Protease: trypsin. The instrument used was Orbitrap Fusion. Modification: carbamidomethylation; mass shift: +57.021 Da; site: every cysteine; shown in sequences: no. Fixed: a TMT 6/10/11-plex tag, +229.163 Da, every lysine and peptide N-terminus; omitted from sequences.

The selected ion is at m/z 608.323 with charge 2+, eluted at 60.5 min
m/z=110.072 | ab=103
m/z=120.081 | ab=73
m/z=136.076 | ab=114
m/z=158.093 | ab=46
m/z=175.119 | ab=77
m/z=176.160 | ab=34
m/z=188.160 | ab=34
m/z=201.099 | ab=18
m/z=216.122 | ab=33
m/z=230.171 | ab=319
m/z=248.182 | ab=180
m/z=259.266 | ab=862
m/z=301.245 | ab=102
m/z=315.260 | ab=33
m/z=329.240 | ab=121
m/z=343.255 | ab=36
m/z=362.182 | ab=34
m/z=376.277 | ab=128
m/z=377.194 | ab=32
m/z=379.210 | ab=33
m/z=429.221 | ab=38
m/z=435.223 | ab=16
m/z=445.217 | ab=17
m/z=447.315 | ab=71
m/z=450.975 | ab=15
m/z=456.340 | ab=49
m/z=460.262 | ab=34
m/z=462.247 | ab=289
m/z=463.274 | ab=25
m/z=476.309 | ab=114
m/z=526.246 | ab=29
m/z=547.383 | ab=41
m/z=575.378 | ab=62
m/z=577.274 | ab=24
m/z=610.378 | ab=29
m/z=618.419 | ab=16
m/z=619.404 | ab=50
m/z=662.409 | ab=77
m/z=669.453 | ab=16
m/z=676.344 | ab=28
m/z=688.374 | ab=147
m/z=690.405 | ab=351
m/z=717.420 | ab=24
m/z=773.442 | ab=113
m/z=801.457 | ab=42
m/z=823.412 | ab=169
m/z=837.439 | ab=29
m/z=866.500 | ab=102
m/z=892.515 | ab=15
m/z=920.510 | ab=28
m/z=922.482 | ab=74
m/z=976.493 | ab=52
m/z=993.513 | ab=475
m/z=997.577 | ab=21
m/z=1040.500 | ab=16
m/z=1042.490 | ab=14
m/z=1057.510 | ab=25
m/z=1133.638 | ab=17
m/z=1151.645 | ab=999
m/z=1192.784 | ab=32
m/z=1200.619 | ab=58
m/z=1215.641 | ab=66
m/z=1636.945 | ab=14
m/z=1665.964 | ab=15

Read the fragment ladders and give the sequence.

The 2+ precursor at m/z 608.323 corresponds to a neutral mass of 1214.631 Da.

Reading the y ions from the C-terminus, with water plus a proton (19.018) as the start:
y1 175.119: +156.101 = R
y3 379.210: +204.091 = a gap that could be F + G
y4 526.246: +147.036 = M(+15.99)
Last y ion to whole peptide (MH+): 689.39 = an unassigned stretch

Start at 1.007 (a proton) and follow the b series from the N-terminus:
b1 329.240: +328.233 = V with the terminal +229.16
b2 476.309: +147.069 = F
b3 575.378: +99.069 = V
b4 690.405: +115.027 = a gap consistent with D
b5 837.439: +147.034 = M(+15.99)
The last b ion falls 360.19 short of MH+ minus water, which corresponds to an unassigned stretch

That gives VFV[115.027 Da]M[+15.9949][204.091 Da]R; these steps do not settle the rest.

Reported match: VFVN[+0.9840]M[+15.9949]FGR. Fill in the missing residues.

115.027 = N[+0.9840] (calculated 115.027)
204.091 = FG (calculated 204.090)
The whole peptide comes to 1214.632 Da, against 1214.631 measured.

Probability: 0.99
What each peak is: 690.405 is b4 | 230.171 is whole tag | 462.247 is y4-CH4SO | 823.412 is y7-CH4SO | 329.240 is b1 | 476.309 is b2 | 773.442 is b5-CH4SO | 301.245 is a1 | 175.119 is y1 | 662.409 is a4 | 120.081 is F immonium | 1215.641 is parent | 575.378 is b3 | 158.093 is y1-NH3 | 547.383 is a3 | 362.182 is y3-NH3 | 379.210 is y3 | 837.439 is b5 | 526.246 is y4 | 676.344 is y6-CH4SO | 920.510 is b6-CH4SO | 577.274 is y5-CH4SO